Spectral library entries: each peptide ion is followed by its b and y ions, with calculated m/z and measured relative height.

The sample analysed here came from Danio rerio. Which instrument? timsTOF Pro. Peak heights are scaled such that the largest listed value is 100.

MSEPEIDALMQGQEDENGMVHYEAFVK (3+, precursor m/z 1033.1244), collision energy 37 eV
[
	246.181, 82 [y2]
	348.122, 99 [b3]
	393.250, 46 [y3]
	445.175, 25 [b4]
	464.287, 42 [y4]
	496.764, 100 [y8²⁺]
	574.218, 59 [b5]
	593.329, 82 [y5]
	687.302, 28 [b6]
	712.337, 82 [y12²⁺]
	802.329, 63 [b7]
	873.366, 25 [b8]
	893.452, 15 [y7]
	926.912, 35 [y16²⁺]
	990.941, 59 [y17²⁺]
	1056.462, 73 [y18²⁺]
	1113.004, 38 [y19²⁺]
	1117.490, 34 [b10]
	1148.522, 77 [y20²⁺]
	1180.582, 79 [y10]
	1206.036, 45 [y21²⁺]
	1327.099, 66 [y23²⁺]
	1375.625, 32 [y24²⁺]
]

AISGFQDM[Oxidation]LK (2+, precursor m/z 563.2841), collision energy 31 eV
[
	272.160, 100 [b3]
	407.232, 68 [y3]
	522.259, 70 [y4]
	650.318, 14 [y5]
	797.386, 44 [y6]
	854.408, 71 [y7]
	866.371, 54 [b8]
	941.440, 37 [y8]
]

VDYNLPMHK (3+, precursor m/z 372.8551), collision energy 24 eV
[
	215.103, 16 [b2]
	256.636, 19 [y4²⁺]
	284.172, 38 [y2]
	370.200, 31 [y6²⁺]
	378.166, 23 [b3]
	415.212, 32 [y3]
	451.731, 16 [y7²⁺]
	492.209, 18 [b4]
	509.245, 26 [y8²⁺]
	512.265, 100 [y4]
	605.293, 3 [b5]
	625.349, 11 [y5]
	702.346, 3 [b6]
	739.392, 26 [y6]
]

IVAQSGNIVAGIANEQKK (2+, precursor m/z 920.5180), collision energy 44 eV
[
	213.160, 65 [b2]
	275.208, 37 [y2]
	284.197, 25 [b3]
	403.266, 72 [y3]
	412.255, 47 [b4]
	499.287, 39 [b5]
	532.309, 22 [y4]
	556.309, 30 [b6]
	646.352, 24 [y5]
	670.352, 100 [b7]
	717.389, 82 [y6]
	783.436, 65 [b8]
	830.473, 45 [y7]
	882.504, 66 [b9]
	887.495, 37 [y8]
	953.541, 10 [b10]
	958.532, 53 [y9]
	1057.600, 39 [y10]
	1123.647, 45 [b12]
	1170.684, 10 [y11]
	1194.684, 10 [b13]
	1341.749, 38 [y13]
	1428.781, 10 [y14]
]

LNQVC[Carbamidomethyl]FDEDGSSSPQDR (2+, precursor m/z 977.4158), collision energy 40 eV
[
	356.193, 100 [b3]
	455.261, 59 [b4]
	515.257, 71 [y4]
	602.289, 14 [y5]
	615.292, 61 [b5]
	689.321, 38 [y6]
	762.360, 73 [b6]
	776.353, 53 [y7]
	833.375, 56 [y8]
	948.402, 20 [y9]
	1077.444, 47 [y10]
	1192.471, 59 [y11]
	1499.570, 55 [y13]
]

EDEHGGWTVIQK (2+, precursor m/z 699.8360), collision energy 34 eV
[
	245.077, 39 [b2]
	275.171, 28 [y2]
	374.119, 59 [b3]
	388.255, 64 [y3]
	487.324, 65 [y4]
	511.178, 84 [b4]
	568.200, 100 [b5]
	588.372, 68 [y5]
	625.221, 39 [b6]
	774.451, 51 [y6]
	811.301, 32 [b7]
	831.472, 65 [y7]
	888.494, 53 [y8]
	912.348, 77 [b8]
	1011.417, 12 [b9]
	1124.501, 46 [b10]
	1252.559, 12 [b11]
]